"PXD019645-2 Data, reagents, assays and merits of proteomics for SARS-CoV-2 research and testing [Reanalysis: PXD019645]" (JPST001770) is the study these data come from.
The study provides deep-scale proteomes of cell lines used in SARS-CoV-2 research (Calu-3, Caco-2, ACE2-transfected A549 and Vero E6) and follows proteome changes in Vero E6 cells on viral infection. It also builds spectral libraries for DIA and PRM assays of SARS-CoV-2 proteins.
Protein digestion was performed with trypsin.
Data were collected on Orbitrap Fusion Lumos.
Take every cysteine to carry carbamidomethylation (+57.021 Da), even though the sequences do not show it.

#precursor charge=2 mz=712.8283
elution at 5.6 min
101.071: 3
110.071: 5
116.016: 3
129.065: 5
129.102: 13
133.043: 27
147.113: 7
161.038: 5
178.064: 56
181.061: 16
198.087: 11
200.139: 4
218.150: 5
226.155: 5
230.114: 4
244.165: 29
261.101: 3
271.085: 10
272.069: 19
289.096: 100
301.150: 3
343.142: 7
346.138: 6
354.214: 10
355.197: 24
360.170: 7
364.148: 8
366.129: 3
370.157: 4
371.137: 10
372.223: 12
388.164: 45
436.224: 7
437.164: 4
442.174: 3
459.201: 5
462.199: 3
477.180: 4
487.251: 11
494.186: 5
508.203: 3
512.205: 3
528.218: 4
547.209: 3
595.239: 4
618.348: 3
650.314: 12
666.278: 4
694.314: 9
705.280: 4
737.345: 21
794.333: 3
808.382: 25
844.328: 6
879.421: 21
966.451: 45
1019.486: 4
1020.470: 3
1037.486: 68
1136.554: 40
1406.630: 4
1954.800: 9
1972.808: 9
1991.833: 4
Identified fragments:
147.113 y1 +K
244.165 y2 +P
372.223 y3 +Q
487.251 y4 +D
650.314 y5 +Y
737.345 y6 +S
808.382 y7 +A
879.421 y8 +A
966.451 y9 +S
1037.486 y10 +A
1136.554 y11 +V
289.096 b2 +CQ
388.164 b3 +V
459.201 b4 +A
129.102 y1-H2O
226.155 y2-H2O
354.214 y3-H2O
355.197 y3-NH3
1019.486 y10-H2O
1020.470 y10-NH3
271.085 b2-H2O
272.069 b2-NH3
370.157 b3-H2O
371.137 b3-NH3
442.174 b4-NH3
528.218 b5-H2O
133.043 a1
261.101 a2
360.170 a3
230.114 internal ASA
301.150 internal ASAA
366.129 internal SYD
437.164 internal ASYD
494.186 internal SYDQ
101.071 imm Q
Best candidate: CQVASAASYDQPK (almost certain)
Modifications: only the fixed ones | Chemical formula: C59H93N17O22S | Error: +1.3 ppm | Explained intensity: 74% | Backbone bonds with an ion: 11 of 12 | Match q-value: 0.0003 | Neutral mass: 1423.642 Da | Stretches of unproven order: C1-Q2